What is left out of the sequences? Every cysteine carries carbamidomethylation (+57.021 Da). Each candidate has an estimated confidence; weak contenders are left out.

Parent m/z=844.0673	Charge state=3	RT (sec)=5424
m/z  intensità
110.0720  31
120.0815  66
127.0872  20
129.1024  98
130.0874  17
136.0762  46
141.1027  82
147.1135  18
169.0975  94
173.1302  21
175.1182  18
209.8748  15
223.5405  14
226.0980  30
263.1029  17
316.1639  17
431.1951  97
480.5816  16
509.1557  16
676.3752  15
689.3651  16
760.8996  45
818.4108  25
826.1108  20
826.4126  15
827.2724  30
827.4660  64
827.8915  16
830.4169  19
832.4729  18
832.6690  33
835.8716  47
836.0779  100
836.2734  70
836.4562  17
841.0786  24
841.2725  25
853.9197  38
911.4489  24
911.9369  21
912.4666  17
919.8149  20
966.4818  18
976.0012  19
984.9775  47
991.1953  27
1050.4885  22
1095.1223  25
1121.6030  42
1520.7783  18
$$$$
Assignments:
ion	m/z
y1	175.1182
y6	676.3752
y10	1121.6030
y15	1520.7783
y15++	760.8996
y16++	818.4108
y17++	853.9197
y18++	911.4489
y19++	984.9775
y20++	1050.4885
b2	169.0975
b3	316.1639
b4	431.1951
a2	141.1027
immonium F	120.0815
Proposed sequence: (+26.02)-AAFDMFDADGGGDISTKELGTVMR (speculative)

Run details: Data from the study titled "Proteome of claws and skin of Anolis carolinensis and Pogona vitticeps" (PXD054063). Species in the dataset: Anolis carolinensis and Pogona vitticeps. Conditions of this sample: material: back skin. The peptides come from proteins digested with trypsin. Instrument: Orbitrap Exploris 480, HCD.